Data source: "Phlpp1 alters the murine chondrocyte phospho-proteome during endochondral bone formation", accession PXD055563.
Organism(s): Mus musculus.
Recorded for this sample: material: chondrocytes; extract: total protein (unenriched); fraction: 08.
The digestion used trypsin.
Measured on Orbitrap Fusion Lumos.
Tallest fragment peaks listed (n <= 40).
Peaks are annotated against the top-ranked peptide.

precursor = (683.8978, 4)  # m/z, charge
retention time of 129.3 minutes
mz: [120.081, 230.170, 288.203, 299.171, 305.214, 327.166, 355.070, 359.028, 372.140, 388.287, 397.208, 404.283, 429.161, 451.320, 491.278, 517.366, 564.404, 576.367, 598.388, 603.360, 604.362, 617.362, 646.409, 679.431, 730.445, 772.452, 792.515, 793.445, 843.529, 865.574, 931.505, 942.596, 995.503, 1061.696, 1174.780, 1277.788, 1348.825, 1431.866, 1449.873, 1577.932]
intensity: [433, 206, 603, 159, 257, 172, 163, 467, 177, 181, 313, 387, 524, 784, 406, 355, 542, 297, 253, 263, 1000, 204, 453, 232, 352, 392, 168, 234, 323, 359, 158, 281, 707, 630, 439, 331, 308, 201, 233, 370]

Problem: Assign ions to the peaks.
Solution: 305.214 whole tag; 451.320 y1; 564.404 y2; 865.574 b3; 1061.696 b5; 1174.780 b6; 1277.788 b7; 1348.825 b8; 1431.866 b9-H2O; 1449.873 b9; 1577.932 b10

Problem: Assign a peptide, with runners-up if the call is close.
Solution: {"(+304.21)-AGK(+304.21)PVICATQMLESMIK(+304.21)": 0.99}

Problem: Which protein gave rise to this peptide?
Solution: Pyruvate kinase PKM (Pkm, P52480), residues 320 to 336.

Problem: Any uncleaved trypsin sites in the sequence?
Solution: Count: 0.